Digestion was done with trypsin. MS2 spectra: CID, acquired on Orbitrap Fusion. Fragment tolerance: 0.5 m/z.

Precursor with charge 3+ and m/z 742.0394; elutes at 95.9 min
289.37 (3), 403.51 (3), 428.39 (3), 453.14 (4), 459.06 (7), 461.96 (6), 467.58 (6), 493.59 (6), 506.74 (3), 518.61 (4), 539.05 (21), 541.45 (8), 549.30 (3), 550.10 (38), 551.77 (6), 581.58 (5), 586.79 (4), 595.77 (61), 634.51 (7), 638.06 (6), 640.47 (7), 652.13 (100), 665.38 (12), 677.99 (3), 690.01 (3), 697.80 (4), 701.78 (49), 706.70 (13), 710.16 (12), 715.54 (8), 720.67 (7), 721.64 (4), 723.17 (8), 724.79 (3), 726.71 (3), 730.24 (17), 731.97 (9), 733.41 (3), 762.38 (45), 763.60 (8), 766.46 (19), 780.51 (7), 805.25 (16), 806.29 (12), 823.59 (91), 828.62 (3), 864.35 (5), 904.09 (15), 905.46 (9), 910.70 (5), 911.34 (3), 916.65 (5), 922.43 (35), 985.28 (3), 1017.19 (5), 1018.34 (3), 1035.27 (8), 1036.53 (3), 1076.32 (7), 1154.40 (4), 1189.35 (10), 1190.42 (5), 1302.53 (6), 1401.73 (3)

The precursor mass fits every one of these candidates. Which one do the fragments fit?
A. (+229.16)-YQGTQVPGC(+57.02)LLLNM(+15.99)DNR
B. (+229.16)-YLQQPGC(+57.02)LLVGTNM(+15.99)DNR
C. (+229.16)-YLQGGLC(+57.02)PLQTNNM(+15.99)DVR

Choice B, (+229.16)-YLQQPGC(+57.02)LLVGTNM(+15.99)DNR. Match counts for b and y ions: 4 for A, 17 for B and 3 for C.

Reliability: secure
Peak labels: y2 289.37, y5 665.38, y6 766.46, y7 823.59, y8 922.43, y8++ 461.96, y9 1035.27, y13++ 731.97, b3 634.51, b4 762.38, b7++ 539.05, b8++ 595.77, b9++ 652.13, b10 1401.73, b10++ 701.78, b11++ 730.24, b12++ 780.51, y7-H2O 805.25, y8-NH3 905.46, y13-H2O++ or y13-NH3++ 723.17